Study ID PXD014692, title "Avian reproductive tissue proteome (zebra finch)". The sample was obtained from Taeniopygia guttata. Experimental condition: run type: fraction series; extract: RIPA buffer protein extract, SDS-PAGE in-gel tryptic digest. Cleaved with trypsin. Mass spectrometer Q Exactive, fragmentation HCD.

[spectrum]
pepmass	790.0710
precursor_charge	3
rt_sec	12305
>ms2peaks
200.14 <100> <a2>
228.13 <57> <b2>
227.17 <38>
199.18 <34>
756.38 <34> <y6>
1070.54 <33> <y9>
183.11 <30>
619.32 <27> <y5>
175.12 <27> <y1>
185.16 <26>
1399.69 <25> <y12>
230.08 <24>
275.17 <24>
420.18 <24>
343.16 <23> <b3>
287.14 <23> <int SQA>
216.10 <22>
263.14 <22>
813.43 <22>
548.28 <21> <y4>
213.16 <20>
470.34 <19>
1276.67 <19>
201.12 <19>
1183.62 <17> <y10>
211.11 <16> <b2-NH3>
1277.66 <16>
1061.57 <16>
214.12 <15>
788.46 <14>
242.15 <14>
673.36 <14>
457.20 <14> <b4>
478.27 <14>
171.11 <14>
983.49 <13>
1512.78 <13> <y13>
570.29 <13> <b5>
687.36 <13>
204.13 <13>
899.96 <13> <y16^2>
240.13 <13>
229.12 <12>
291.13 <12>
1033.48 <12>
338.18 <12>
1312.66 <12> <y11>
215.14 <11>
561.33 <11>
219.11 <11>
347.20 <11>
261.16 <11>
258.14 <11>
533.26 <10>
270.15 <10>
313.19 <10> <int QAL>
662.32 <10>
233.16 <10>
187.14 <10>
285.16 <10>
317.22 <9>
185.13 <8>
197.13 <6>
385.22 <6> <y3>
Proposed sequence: NLDNLSQALSELSNLHAYN[Ammonia-loss]LR (0.70)
Precursor neutral mass: 2367.191 Da